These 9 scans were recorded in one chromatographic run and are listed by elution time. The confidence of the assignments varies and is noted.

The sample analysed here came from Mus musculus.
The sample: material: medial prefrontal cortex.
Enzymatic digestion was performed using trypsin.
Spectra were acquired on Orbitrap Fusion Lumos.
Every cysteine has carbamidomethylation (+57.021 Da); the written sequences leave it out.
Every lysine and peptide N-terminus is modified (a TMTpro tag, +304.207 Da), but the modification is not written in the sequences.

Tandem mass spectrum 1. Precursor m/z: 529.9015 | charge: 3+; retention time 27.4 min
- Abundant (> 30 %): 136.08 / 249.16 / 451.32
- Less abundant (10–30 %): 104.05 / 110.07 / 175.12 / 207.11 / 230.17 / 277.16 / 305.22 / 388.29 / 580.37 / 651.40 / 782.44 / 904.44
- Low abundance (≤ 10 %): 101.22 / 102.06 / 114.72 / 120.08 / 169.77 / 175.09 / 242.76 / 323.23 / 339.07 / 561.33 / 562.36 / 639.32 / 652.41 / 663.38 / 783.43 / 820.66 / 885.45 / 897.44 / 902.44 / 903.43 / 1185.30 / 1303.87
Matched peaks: nothing assigned
Proposed sequence: none found
Precursor neutral mass: 1586.683 Da

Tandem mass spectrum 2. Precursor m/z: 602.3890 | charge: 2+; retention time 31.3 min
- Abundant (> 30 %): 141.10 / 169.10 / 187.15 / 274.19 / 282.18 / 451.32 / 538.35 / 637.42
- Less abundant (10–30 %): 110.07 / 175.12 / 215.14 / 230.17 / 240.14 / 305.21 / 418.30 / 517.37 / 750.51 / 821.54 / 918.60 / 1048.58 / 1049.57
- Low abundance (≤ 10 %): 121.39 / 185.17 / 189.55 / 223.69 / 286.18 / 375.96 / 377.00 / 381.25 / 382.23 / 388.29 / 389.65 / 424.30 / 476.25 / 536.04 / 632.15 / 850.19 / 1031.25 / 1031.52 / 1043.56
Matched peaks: nothing assigned
Proposed sequence: unassigned
Precursor neutral mass: 1202.763 Da

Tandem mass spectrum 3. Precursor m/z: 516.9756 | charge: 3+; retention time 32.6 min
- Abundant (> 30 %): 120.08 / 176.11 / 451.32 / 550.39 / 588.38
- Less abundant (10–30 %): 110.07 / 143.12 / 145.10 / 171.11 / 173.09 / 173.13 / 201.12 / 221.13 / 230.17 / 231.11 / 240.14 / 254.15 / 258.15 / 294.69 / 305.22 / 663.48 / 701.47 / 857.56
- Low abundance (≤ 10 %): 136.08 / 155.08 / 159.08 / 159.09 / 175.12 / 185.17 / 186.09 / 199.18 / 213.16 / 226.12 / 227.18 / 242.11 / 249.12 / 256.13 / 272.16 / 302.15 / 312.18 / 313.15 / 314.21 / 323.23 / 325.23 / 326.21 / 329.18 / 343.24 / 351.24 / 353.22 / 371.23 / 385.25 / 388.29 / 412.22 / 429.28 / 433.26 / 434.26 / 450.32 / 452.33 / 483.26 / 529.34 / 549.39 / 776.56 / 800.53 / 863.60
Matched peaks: nothing assigned
Proposed sequence: no peptide assigned
Precursor neutral mass: 1547.905 Da

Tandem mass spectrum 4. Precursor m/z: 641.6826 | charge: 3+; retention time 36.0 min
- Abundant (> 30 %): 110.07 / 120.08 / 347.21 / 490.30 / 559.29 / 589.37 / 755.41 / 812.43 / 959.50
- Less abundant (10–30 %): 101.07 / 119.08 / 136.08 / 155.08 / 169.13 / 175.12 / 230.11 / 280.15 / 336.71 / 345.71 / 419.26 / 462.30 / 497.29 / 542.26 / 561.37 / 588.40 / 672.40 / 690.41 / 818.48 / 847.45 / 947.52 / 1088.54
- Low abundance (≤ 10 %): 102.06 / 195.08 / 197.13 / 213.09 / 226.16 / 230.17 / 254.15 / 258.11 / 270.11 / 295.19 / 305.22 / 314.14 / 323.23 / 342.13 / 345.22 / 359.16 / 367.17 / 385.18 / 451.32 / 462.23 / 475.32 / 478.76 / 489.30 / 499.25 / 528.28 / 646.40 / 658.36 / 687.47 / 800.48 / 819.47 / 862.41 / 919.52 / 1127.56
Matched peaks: nothing assigned
Proposed sequence: unidentified
Precursor neutral mass: 1922.026 Da

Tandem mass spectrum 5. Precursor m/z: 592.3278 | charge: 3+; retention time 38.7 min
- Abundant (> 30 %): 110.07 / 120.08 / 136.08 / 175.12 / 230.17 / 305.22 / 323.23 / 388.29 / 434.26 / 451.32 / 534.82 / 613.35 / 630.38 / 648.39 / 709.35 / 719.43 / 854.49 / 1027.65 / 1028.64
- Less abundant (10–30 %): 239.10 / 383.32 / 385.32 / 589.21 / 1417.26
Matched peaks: nothing assigned
Proposed sequence: not identified
Precursor neutral mass: 1773.962 Da

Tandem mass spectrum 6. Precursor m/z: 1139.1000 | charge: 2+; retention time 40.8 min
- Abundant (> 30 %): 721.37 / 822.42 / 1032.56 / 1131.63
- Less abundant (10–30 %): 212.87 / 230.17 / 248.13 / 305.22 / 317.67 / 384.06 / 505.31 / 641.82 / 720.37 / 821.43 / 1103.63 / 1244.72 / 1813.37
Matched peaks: nothing assigned
Proposed sequence: unidentified
Precursor neutral mass: 2276.185 Da

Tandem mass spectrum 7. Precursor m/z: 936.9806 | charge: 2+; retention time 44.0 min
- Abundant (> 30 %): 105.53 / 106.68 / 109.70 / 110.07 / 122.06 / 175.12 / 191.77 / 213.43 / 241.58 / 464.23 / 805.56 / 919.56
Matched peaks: nothing assigned
Proposed sequence: none found
Precursor neutral mass: 1871.947 Da

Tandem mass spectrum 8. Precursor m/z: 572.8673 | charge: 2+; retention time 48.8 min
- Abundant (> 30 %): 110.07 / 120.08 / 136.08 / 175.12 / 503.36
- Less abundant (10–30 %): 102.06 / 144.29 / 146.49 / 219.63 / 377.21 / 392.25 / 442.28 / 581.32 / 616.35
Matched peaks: nothing assigned
Proposed sequence: unknown
Precursor neutral mass: 1143.720 Da

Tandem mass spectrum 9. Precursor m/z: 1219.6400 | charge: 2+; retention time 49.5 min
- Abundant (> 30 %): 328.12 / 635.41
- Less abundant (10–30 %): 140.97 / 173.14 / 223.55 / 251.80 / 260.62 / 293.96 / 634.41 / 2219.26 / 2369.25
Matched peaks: 635.41 y3
Proposed sequence: SDPGSCPSQRLQWPSK (uncertain, 60%)
Precursor neutral mass: 2437.265 Da